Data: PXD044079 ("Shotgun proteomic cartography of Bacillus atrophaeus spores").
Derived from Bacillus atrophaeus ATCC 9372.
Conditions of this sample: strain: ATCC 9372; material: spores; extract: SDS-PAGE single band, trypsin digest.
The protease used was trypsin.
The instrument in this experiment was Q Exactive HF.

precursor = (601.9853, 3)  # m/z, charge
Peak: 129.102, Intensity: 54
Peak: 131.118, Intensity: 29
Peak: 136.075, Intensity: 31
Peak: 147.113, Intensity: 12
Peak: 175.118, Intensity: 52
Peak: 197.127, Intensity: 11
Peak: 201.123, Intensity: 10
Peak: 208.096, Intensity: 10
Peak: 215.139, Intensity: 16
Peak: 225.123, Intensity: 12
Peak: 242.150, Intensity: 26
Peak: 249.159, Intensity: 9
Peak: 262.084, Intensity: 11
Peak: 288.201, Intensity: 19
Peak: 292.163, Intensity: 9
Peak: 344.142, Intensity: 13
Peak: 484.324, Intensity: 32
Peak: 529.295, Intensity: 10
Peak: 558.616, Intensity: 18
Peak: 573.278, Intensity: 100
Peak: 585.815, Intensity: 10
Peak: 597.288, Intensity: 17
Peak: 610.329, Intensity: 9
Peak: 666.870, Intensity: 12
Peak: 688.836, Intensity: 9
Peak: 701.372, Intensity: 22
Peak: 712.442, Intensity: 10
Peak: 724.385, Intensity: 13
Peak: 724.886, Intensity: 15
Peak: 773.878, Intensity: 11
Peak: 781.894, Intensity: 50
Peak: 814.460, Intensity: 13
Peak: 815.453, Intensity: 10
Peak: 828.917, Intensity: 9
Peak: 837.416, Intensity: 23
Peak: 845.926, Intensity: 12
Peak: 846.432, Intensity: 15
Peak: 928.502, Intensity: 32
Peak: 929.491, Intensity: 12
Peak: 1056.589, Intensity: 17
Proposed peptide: LQDDIYKNLKPWDR (confidence 99%)
Precursor mass error: +1.4 ppm; Matched intensity: 63%; Bond coverage: 11 of 13; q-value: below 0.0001; Protein match: Acetyl-coenzyme A carboxylase carboxyl transferase subunit alpha (accA, A0ABM5LZV7); Residues: 46-59; Protein's organism: Bacillus atrophaeus
Labelled peaks:
Peak: 129.102, Intensity: 54 unknown
Peak: 131.118, Intensity: 29 unknown
Peak: 136.075, Intensity: 31 imm(Y)
Peak: 147.113, Intensity: 12 unknown
Peak: 175.118, Intensity: 52 y1
Peak: 197.127, Intensity: 11 unknown
Peak: 201.123, Intensity: 10 unknown
Peak: 208.096, Intensity: 10 unknown
Peak: 215.139, Intensity: 16 unknown
Peak: 225.123, Intensity: 12 b2-NH3
Peak: 242.150, Intensity: 26 b2
Peak: 249.159, Intensity: 9 unknown
Peak: 262.084, Intensity: 11 unknown
Peak: 288.201, Intensity: 19 unknown
Peak: 292.163, Intensity: 9 internal YK
Peak: 344.142, Intensity: 13 internal DDI
Peak: 484.324, Intensity: 32 internal KNLK
Peak: 529.295, Intensity: 10 unknown
Peak: 558.616, Intensity: 18 unknown
Peak: 573.278, Intensity: 100 y4
Peak: 585.815, Intensity: 10 unknown
Peak: 597.288, Intensity: 17 unknown
Peak: 610.329, Intensity: 9 y9²⁺
Peak: 666.870, Intensity: 12 y10²⁺
Peak: 688.836, Intensity: 9 unknown
Peak: 701.372, Intensity: 22 y5
Peak: 712.442, Intensity: 10 unknown
Peak: 724.385, Intensity: 13 y11²⁺
Peak: 724.886, Intensity: 15 y11²⁺ isotope
Peak: 773.878, Intensity: 11 unknown
Peak: 781.894, Intensity: 50 y12²⁺
Peak: 814.460, Intensity: 13 y6
Peak: 815.453, Intensity: 10 unknown
Peak: 828.917, Intensity: 9 unknown
Peak: 837.416, Intensity: 23 y13-NH3²⁺
Peak: 845.926, Intensity: 12 y13²⁺
Peak: 846.432, Intensity: 15 y13²⁺ isotope
Peak: 928.502, Intensity: 32 y7
Peak: 929.491, Intensity: 12 unknown
Peak: 1056.589, Intensity: 17 y8